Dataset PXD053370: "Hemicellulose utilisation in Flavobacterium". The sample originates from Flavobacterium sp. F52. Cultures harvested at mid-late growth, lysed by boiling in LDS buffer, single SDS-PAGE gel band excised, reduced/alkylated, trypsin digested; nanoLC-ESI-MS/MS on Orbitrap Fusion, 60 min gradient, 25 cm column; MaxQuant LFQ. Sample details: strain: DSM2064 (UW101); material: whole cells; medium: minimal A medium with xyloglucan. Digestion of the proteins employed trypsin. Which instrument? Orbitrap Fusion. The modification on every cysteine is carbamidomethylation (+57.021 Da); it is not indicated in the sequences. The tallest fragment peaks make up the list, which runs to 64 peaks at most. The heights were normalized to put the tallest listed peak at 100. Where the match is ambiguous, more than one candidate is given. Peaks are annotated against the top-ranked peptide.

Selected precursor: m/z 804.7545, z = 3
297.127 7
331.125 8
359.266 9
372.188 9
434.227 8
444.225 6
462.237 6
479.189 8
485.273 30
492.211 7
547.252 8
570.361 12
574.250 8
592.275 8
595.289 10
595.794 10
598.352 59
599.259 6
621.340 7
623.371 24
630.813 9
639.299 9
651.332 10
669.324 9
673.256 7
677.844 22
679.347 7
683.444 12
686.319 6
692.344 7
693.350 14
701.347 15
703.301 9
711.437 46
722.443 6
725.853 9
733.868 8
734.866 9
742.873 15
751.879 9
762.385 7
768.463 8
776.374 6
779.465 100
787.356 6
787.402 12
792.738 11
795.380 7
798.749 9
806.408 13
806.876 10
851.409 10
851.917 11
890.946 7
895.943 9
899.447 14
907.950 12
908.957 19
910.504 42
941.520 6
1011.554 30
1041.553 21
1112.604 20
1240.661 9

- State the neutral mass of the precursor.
  The calculation (m/z − 1.00728) × 3 returns 2411.242 Da.

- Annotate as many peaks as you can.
  359.27 is y3 +LVK, 623.37 is y5 +TY, 722.44 is y6 +V, 779.47 is y7 +G, 910.50 is y8 +M, 1011.55 is y9 +T, 1112.60 is y10 +T, 1240.66 is y11 +Q, 851.41 is y16²⁺, 907.95 is y17²⁺ +L, 372.19 is b3 +DKQ, 485.27 is b4 +L, 598.35 is b5 +I, 711.44 is b6 +L, 768.46 is b7 +G, 1041.55 is b10 +N(deam)GT, 701.35 is b13²⁺ +MQT, 751.88 is b14²⁺ +T, 677.84 is y12-NH3²⁺, 899.45 is y17-NH3²⁺, 462.24 is b9-NH3²⁺, 692.34 is b13-H2O²⁺, 742.87 is b14-H2O²⁺, 570.36 is a5, 683.44 is a6, 798.75 is prec-H2O³⁺, 331.13 is int. GN(deam)GT, 851.92 is y16²⁺ iso1

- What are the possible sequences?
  {"DKQLILGN(deam)GTMQTTMGVTYLVK": "high"}

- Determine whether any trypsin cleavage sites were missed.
  The enzyme failed to cut after K2, giving a count of 1.

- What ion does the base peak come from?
  m/z 779.465 is labelled y7, which refers to the last 7 residues (GVTYLVK), charge 1+.